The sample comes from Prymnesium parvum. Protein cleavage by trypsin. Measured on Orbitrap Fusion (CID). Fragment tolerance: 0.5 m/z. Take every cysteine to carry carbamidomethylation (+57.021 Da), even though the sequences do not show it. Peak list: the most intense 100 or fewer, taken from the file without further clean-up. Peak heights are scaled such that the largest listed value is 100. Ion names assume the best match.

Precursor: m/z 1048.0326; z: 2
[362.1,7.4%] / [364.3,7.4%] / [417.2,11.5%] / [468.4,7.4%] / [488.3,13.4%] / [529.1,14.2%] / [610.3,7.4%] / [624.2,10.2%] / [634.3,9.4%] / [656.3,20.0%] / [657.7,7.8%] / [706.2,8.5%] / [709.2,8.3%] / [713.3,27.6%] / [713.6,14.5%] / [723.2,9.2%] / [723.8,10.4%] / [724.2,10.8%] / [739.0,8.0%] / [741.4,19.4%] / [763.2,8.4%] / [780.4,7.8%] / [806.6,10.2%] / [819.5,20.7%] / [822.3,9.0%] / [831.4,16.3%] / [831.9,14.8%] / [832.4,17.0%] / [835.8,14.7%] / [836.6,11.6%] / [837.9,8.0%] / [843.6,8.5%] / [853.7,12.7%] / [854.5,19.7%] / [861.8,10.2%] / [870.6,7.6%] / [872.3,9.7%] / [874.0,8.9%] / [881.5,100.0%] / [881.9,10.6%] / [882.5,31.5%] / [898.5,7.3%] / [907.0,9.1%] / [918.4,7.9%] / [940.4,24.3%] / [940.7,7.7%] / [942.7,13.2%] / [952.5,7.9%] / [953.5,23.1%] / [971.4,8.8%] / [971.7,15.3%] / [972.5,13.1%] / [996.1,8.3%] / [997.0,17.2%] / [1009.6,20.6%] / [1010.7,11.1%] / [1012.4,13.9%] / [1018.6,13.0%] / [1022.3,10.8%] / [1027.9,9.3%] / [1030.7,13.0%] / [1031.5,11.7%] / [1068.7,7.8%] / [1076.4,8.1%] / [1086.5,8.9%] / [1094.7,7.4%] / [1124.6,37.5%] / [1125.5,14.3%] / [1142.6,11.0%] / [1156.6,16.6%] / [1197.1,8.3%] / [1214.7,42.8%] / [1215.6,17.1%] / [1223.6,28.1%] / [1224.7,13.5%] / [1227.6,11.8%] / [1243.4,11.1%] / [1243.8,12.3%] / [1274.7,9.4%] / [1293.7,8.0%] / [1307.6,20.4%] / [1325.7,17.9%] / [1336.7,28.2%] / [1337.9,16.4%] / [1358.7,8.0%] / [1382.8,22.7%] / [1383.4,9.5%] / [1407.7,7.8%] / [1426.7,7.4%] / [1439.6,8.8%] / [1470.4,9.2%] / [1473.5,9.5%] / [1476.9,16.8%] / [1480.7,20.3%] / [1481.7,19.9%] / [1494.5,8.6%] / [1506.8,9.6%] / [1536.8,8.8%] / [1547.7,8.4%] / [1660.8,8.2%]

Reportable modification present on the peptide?
No, none to report.

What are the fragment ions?
417.2 is y4, 488.3 is y5, 656.3 is y7, 713.3 is y8, 881.5 is y10, 1009.6 is y11, 1124.6 is y12, 1223.6 is y13, 1336.7 is y14, 1407.7 is y15, 898.5 is y19++, 971.7 is b10, 1214.7 is b12, 1382.8 is b14, 1536.8 is b16, 741.4 is b8-H2O, 854.5 is b9-H2O, 953.5 is b10-H2O, 1068.7 is b11-H2O, 1293.7 is b13-H2O, 1660.8 is b18-H2O, 1010.7 is y11 isotope, 1125.5 is y12 isotope, 1215.6 is b12 isotope, 1224.7 is y13 isotope, 1337.9 is y14 isotope

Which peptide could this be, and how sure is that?
ISVTEASAIVDQPAGPAANAGR (high)

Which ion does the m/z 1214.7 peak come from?
m/z 1214.7 represents b12, namely the first 12 residues (ISVTEASAIVDQ), charge 1+.